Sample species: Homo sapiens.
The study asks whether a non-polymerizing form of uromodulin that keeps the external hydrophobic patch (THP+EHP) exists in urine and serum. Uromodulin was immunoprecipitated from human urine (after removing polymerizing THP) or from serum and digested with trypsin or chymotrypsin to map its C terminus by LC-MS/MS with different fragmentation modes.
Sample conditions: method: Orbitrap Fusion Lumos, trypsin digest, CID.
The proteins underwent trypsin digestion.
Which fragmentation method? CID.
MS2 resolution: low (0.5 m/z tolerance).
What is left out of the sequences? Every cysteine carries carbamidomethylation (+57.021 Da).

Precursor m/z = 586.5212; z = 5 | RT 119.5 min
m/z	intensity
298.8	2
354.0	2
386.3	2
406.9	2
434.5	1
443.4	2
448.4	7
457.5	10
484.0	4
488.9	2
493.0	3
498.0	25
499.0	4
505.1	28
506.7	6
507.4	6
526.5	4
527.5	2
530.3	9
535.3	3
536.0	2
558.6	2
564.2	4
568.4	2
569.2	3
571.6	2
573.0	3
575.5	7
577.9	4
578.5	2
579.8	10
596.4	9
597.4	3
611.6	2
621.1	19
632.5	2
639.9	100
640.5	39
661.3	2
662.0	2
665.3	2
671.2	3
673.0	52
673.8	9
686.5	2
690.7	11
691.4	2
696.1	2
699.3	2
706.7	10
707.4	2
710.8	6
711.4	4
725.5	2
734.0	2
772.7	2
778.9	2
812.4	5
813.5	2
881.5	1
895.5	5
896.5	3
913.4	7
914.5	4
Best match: GLYHLN(+0.98)LTVGGIPFHEKDLVQPINPR
Probability: 80%
Competing matches: none
Precursor neutral mass: 2927.570 Da
Fragment matches:
298.8	2	n/a
354.0	2	n/a
386.3	2	n/a
406.9	2	n/a
434.5	1	n/a
443.4	2	n/a
448.4	7	n/a
457.5	10	b8^2
484.0	4	n/a
488.9	2	n/a
493.0	3	n/a
498.0	25	b9-H2O^2
499.0	4	n/a
505.1	28	n/a
506.7	6	n/a
507.4	6	n/a
526.5	4	n/a
527.5	2	n/a
530.3	9	n/a
535.3	3	n/a
536.0	2	n/a
558.6	2	n/a
564.2	4	n/a
568.4	2	n/a
569.2	3	n/a
571.6	2	n/a
573.0	3	n/a
575.5	7	n/a
577.9	4	n/a
578.5	2	n/a
579.8	10	n/a
596.4	9	y5
597.4	3	y5 iso1
611.6	2	n/a
621.1	19	n/a
632.5	2	n/a
639.9	100	y17^3
640.5	39	n/a
661.3	2	n/a
662.0	2	n/a
665.3	2	n/a
671.2	3	n/a
673.0	52	y18^3
673.8	9	n/a
686.5	2	n/a
690.7	11	n/a
691.4	2	n/a
696.1	2	n/a
699.3	2	n/a
706.7	10	y19^3
707.4	2	n/a
710.8	6	n/a
711.4	4	n/a
725.5	2	n/a
734.0	2	n/a
772.7	2	n/a
778.9	2	n/a
812.4	5	b7
813.5	2	b7 iso1
881.5	1	n/a
895.5	5	b8-H2O
896.5	3	n/a
913.4	7	b8
914.5	4	b8 iso1